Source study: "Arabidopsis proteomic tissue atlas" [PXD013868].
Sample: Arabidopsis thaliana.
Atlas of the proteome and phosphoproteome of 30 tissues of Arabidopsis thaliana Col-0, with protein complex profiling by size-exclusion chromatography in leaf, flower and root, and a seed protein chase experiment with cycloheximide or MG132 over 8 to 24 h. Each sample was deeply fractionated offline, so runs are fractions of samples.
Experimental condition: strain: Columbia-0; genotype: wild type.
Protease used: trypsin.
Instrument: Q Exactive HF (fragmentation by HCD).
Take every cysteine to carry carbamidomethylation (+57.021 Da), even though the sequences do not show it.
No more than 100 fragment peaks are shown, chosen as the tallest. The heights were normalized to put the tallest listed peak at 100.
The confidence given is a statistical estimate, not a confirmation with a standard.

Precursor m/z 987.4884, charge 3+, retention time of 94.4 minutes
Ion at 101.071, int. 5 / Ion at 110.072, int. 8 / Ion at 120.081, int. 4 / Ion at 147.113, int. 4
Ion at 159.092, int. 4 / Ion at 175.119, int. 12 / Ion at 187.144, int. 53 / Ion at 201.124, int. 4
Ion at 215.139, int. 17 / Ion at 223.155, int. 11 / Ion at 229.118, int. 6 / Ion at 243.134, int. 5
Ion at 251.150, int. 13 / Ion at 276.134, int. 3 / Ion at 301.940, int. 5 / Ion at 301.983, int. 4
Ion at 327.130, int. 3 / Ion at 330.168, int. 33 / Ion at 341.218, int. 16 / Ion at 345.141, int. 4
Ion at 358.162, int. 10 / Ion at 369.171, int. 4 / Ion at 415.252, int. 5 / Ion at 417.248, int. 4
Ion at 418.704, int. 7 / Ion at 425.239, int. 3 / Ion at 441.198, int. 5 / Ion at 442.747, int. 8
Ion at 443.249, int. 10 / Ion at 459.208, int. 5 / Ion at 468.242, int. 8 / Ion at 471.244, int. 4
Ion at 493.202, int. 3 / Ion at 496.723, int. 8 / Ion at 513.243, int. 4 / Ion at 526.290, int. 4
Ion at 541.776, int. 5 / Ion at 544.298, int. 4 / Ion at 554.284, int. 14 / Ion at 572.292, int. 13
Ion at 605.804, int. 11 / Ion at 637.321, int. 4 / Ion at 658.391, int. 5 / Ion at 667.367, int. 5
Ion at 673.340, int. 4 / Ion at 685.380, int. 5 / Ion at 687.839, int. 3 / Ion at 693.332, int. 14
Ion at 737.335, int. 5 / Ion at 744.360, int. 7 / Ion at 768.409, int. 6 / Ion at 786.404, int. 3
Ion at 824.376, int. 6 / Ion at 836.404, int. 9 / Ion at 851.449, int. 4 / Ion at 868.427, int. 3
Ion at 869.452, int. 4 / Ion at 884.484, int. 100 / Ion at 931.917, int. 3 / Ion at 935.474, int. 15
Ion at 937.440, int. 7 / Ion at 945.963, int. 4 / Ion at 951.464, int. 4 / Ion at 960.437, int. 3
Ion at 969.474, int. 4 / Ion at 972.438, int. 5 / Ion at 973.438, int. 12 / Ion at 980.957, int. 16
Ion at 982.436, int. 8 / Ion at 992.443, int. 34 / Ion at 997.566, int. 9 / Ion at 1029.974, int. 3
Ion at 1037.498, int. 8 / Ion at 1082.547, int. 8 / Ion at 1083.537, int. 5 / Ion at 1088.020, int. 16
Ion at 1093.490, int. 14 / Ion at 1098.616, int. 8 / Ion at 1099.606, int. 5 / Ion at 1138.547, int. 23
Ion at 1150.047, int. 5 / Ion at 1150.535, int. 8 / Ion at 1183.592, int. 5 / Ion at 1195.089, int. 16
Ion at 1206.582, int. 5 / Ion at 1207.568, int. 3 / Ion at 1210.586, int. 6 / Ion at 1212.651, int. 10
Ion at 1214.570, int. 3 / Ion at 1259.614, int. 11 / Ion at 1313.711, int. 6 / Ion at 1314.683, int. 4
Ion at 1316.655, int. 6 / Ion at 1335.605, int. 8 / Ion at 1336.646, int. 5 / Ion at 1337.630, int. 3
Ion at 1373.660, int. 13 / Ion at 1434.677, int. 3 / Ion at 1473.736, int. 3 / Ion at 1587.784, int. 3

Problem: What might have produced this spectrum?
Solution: HIFDSHVVFQYNCTNTIPEQLLER [very high]

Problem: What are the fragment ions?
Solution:
m/z 175.119: y_1+
m/z 417.248: y_3+
m/z 658.391: y_5+
m/z 884.484: y_7+
m/z 442.747: y_7++
m/z 997.566: y_8+
m/z 1098.616: y_9+
m/z 1212.651: y_10+
m/z 1313.711: y_11+
m/z 1473.736: y_12+
m/z 1587.784: y_13+
m/z 251.150: b_2+
m/z 513.243: b_4+
m/z 737.335: b_6+
m/z 369.171: b_6++
m/z 836.404: b_7+
m/z 418.704: b_7++
m/z 935.474: b_8+
m/z 468.242: b_8++
m/z 1082.547: b_9+
m/z 541.776: b_9++
m/z 1210.586: b_10+
m/z 605.804: b_10++
m/z 1373.660: b_11+
m/z 744.360: b_12++
m/z 824.376: b_13++
m/z 931.917: b_15++
m/z 982.436: b_16++
m/z 973.438: b_16-H2O++
m/z 1029.974: b_17-H2O++
m/z 223.155: a_2+
m/z 101.071: immonium Q
m/z 110.072: immonium H
m/z 120.081: immonium F

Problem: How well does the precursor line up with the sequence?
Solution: Expected m/z 987.4835; deviation +5.0 ppm.